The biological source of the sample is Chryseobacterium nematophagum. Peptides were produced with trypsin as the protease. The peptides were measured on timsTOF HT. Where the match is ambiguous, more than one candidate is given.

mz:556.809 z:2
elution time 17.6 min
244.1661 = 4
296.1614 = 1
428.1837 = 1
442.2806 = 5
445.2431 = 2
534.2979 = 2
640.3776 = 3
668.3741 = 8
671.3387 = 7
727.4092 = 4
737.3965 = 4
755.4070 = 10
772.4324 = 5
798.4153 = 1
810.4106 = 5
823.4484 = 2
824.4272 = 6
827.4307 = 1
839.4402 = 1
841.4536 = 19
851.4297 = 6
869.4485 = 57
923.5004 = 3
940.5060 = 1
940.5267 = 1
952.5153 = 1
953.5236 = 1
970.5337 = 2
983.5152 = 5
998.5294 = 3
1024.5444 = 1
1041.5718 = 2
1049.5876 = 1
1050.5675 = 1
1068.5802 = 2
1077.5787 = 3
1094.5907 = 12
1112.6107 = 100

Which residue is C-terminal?
Lysine, K.

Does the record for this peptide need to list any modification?
No, there is none to report.

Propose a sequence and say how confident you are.
ATIRPESNPK
Match probability: 0.99

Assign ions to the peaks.
y_2	244.1661
b_4	442.2806
y_4	445.2431
a_6	640.3776
b_6	668.3741
y_6	671.3387
a_7	727.4092
b_7-H2O	737.3965
b_7	755.4070
y_7-NH3	810.4106
y_7	827.4307
a_8	841.4536
b_8	869.4485
y_8-NH3	923.5004
y_8	940.5267
y_9-NH3	1024.5444
y_9	1041.5718
parent	1112.6107

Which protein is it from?
OmpA family protein (D1631_16055, A0A3M7TKZ9), residues 385 to 394 (not unique: other genes encoding it, 1).

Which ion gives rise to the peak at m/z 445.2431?
The peak at m/z 445.2431 is the ion y_4, which here means the last 4 residues (SNPK), charge 1+.

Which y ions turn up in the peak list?
y2, y4, y6, y7, y8 and y9.

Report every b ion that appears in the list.
b4, b6, b7 and b8.